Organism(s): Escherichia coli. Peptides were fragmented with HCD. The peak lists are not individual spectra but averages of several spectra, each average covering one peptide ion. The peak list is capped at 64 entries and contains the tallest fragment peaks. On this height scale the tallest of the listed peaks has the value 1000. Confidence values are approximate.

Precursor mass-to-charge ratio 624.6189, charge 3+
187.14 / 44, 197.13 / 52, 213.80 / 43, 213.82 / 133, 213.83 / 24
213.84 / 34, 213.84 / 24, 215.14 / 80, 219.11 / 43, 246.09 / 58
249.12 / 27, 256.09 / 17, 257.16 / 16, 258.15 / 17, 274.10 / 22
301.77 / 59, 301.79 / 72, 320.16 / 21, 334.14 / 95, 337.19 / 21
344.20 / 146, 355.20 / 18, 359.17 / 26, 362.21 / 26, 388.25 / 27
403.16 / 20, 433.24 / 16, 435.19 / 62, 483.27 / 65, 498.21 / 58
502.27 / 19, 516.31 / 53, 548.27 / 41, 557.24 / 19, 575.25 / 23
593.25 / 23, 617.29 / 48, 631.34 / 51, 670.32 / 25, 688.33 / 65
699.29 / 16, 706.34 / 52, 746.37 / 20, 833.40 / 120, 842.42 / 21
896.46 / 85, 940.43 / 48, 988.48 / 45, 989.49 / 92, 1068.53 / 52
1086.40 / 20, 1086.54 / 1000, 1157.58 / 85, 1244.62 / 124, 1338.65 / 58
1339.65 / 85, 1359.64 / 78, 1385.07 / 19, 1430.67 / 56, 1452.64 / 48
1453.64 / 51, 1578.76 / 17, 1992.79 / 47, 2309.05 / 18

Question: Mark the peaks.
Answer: a2 = 187.14, b2-H2O = 197.13, b2 = 215.14, FA internal = 219.11, TF internal = 249.12, y2-H2O = 257.16, y2-NH3 = 258.15, TFA internal = 320.16, FAD internal = 334.14, b3-H2O = 344.20, b3 = 362.21, y3 = 388.25, b4 = 433.24, TFAD internal = 435.19, y4 = 516.31, b5 = 548.27, b6-H3PO4 = 617.29, y5 = 631.34, b7-H3PO4 = 688.33, y6 = 746.37, y7 = 833.40, y9 = 989.49, y10-H2O = 1068.53, y10 = 1086.54, y11 = 1157.58

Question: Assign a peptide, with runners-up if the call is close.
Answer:
1. LTFADS[Phospho]APGVSDDQLQK	98%

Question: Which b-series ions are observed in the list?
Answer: b2, b3, b4 and b5.

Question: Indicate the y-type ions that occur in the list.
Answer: y3, y4, y5, y6, y7, y9, y10 and y11.